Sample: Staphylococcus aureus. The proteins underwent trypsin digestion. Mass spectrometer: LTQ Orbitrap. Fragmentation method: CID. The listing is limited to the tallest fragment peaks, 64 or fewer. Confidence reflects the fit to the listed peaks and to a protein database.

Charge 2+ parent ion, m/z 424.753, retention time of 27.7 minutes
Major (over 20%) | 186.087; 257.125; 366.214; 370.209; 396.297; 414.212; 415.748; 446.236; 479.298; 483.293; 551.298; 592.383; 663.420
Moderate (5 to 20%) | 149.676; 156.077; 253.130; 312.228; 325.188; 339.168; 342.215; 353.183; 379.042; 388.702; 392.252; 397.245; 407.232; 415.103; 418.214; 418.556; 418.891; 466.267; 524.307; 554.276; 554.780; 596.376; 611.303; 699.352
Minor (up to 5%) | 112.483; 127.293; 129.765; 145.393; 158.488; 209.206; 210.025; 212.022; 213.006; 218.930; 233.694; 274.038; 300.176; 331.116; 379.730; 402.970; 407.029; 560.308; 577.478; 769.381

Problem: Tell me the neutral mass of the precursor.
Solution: The calculation (m/z − 1.00728) × 2 returns 847.491 Da.

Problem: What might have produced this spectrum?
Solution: ANAILLPH (confidence 0.99)

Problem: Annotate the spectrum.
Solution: 156.077 y1; 186.087 b2; 253.130 y2; 257.125 b3; 342.215 a4; 353.183 b4-NH3; 366.214 y3; 370.209 b4; 415.748 precursor-H2O++; 466.267 b5-NH3; 479.298 y4; 483.293 b5; 592.383 y5; 596.376 b6; 663.420 y6

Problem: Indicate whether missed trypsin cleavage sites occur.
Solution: No missed sites.

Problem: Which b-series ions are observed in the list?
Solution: b2, b3, b4, b5 and b6.

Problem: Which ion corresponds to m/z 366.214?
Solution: The signal at m/z 366.214 corresponds to y3, namely the last 3 residues (LPH), charge 1+.